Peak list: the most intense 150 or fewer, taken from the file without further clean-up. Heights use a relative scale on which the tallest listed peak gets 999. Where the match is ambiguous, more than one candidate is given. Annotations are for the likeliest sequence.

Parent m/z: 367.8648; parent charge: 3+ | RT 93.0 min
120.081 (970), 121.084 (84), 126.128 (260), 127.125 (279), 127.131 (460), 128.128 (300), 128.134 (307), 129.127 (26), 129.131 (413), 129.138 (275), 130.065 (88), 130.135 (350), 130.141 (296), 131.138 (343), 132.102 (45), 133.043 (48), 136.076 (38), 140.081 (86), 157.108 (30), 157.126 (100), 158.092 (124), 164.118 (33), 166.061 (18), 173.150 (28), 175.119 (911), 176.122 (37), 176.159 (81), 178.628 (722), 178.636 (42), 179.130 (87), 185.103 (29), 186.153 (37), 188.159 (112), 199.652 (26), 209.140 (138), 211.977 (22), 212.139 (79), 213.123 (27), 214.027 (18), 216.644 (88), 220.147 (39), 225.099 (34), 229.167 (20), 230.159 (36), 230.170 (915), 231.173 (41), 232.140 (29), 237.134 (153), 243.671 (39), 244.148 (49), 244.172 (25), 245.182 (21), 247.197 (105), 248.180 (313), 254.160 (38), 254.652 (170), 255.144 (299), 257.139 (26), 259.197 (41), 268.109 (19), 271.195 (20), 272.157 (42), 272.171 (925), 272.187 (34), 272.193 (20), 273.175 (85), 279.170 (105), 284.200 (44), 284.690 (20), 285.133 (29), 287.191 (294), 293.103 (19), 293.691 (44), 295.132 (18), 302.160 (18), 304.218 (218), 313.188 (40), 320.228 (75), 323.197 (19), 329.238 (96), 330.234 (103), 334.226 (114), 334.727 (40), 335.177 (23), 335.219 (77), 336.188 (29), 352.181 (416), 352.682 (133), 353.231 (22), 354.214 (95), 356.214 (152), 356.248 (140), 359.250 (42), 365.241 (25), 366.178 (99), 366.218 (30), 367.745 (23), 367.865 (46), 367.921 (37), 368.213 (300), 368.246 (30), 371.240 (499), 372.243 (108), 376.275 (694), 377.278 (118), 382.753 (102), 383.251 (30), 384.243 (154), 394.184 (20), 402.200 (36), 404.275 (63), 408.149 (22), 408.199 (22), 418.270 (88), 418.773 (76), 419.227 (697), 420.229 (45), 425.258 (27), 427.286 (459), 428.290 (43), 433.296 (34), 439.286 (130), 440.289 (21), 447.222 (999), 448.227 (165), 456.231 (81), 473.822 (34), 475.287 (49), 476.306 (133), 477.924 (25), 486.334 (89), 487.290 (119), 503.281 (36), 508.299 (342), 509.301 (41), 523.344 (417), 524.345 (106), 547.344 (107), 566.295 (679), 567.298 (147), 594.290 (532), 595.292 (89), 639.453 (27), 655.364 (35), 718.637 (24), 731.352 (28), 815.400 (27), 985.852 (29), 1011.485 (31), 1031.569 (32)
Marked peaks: y1 at 175.12; y2 at 272.17; y3 at 371.24; y4 at 508.30; y4(2+) at 254.65; y5 at 655.36; y6 at 815.40; y6(2+) at 408.20; b1 at 287.19; b2 at 447.22; b3 at 594.29; b4 at 731.35; b4(2+) at 366.18; y1-H2O at 157.11; y1-NH3 at 158.09; y2-H2O at 254.16; y2-NH3 at 255.14; y3-H2O at 353.23; y3-NH3 at 354.21; a1 at 259.20; a2 at 419.23; a3 at 566.30; precursor(3+) at 367.87; internal HV-CO at 209.14; internal HV at 237.13; internal FH-CO at 257.14; internal FH at 285.13; imm. F at 120.08; imm. C(cam) at 133.04; tag ion at 230.17; tag reporter at 126.13; tag reporter at 127.13; tag reporter at 127.13; tag reporter at 128.13; tag reporter at 128.13; tag reporter at 129.13; tag reporter at 129.13; tag reporter at 129.14; tag reporter at 130.14; tag reporter at 130.14; tag reporter at 131.14; imm. F M+1 at 121.08; y1 M+1 at 176.12; tag ion M+1 at 231.17; y2 M+1 at 273.18; y3 M+1 at 372.24; a2 M+1 at 420.23; b2 M+1 at 448.23; y4 M+1 at 509.30; a3 M+1 at 567.30; b3 M+1 at 595.29
Peptide: (tmt)-GC(cam)FHVPR [0.99]
Mods: a TMT 6/10/11-plex tag on the N-terminus and carbamidomethylation on C2 | Molecular formula: C46[13C]4H77N14[15N]O11S | Calculated monoisotopic mass: 1100.5752 Da | Mass error: -2.4 ppm | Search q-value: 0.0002 | Taxon: Homo sapiens

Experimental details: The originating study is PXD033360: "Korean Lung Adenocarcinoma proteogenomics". Origin (species): Homo sapiens. The sample: material: lung tissue; clinical group: never-smoker lung adenocarcinoma without EGFR or ALK alteration; extract: tryptic peptides, high-pH reversed-phase fraction, global proteome; fraction: 24. Digest: trypsin. MS instrument: Q Exactive | fragmentation: HCD.